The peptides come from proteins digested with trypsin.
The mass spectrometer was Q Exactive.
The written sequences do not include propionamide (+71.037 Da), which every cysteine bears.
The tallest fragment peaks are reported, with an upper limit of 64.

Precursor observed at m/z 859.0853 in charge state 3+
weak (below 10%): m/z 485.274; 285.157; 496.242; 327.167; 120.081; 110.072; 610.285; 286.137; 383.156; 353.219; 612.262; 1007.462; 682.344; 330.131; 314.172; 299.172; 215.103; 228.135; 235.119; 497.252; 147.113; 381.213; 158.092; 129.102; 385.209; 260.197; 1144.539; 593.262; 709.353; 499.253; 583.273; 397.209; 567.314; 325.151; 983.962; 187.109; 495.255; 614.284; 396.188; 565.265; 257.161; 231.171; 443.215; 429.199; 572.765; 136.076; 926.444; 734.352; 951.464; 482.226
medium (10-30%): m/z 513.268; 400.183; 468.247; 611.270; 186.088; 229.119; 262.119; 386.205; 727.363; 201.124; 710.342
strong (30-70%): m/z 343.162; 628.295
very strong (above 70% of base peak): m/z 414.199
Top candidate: FNLPHNSLNFVFHGGSGSSDAEIK selected as M+1
Certainty: possible
Lower-ranked matches: FNLPHN[+0.9840]SLNFVFHGGSGSSDAEIK (unlikely)
Neutral mass: 2574.234 Da (M+1 peak)
Peak annotations (best match): Imm-H 110.072, Imm-F 120.081, y1-H2O 129.102, y1 147.113, y2 260.197, b2 262.119, y12(2+) 572.765, y18(2+) 926.444, y11 1007.462, y12 1144.539